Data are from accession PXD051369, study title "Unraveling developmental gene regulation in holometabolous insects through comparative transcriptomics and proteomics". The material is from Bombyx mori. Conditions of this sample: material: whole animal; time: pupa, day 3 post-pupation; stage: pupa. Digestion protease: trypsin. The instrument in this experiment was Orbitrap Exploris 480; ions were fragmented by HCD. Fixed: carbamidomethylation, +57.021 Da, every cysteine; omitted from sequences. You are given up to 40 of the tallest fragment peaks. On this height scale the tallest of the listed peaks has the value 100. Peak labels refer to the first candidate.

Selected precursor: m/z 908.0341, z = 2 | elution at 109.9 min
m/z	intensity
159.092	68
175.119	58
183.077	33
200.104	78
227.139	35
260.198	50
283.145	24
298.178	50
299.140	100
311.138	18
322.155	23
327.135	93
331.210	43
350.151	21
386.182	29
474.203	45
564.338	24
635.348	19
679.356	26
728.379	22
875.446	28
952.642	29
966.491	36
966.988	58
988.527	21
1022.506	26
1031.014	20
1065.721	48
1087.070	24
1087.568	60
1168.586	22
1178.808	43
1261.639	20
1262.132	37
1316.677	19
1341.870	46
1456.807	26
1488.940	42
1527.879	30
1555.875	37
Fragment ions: 299.140 = a(2), 327.135 = b(2), 260.198 = y(2), 1065.721 = y(9), 1341.870 = y(11), 474.203 = b(3), 1178.808 = y(10), 1488.940 = y(12), 1555.875 = b(12), 1527.879 = a(12), 952.642 = y(8), 1456.807 = b(11)
Plausible peptides:
- YYFYLINRPILVLK: almost certain
Modified residues: none
Theoretical neutral mass: 1814.0495 Da
Bonds covered: 7 of 13
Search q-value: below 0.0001
Protein: Fascin (A0A8R2M300)
Position in protein: 394-407